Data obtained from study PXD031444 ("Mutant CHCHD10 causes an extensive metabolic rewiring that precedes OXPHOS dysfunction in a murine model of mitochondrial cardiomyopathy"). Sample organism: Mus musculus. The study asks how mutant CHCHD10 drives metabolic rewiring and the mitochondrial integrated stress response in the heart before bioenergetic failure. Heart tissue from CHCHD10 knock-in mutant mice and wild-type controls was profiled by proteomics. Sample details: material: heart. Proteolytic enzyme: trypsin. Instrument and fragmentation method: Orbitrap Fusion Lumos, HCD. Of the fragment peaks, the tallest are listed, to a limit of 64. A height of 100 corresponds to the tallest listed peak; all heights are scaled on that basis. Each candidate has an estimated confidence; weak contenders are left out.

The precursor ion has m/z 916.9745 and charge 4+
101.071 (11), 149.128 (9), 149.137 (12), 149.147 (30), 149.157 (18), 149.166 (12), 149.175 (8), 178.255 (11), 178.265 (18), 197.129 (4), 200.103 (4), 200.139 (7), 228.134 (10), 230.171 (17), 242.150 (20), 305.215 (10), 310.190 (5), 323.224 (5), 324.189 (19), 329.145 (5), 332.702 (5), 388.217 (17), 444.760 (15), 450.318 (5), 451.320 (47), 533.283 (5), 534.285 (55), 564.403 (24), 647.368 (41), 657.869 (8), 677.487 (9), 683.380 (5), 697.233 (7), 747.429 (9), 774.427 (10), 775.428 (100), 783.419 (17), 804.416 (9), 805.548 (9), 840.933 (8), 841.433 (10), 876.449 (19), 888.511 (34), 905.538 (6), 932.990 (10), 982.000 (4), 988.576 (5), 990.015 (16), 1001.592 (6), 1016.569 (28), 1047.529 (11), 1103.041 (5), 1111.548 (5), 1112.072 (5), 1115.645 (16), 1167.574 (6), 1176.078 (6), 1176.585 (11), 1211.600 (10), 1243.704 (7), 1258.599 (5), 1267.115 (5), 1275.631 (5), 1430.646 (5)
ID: (+304.21)-NDLQLQVQAEQDNLADAEERC(+57.02)DQLIK(+304.21) (0.99)
PTMs: a TMTpro tag on the N-terminus, carbamidomethylation on C21 and a TMTpro tag on K26 | Formula: C141[13C]14H256N40[15N]4O55S | Monoisotopic mass: 3663.8659 Da | Intensity explained: 68% | Bond coverage: 20 of 25
What each peak is: 101.07 (immonium Q), 200.10 (QA internal), 200.14 (QV-CO internal), 228.13 (QV internal), 242.15 (LQ internal), 305.22 (cleaved tag), 329.15 (QAE internal), 451.32 (y1+), 534.29 (b2+), 564.40 (y2+), 647.37 (b3+), 677.49 (y3+), 683.38 (y8++), 747.43 (a4+), 775.43 (b4+), 783.42 (y10++), 805.55 (y4+), 840.93 (y11++), 841.43 (y11++ M+1), 876.45 (y12++), 888.51 (b5+), 932.99 (y13++), 988.58 (a6+), 990.02 (y14++), 1016.57 (b6+), 1047.53 (y15++), 1103.04 (y16-NH3++), 1111.55 (y16++), 1115.65 (b7+), 1167.57 (y17-NH3++), 1176.08 (y17++), 1176.59 (y17++ M+1), 1211.60 (y18++), 1243.70 (b8+), 1267.12 (y19-NH3++), 1275.63 (y19++)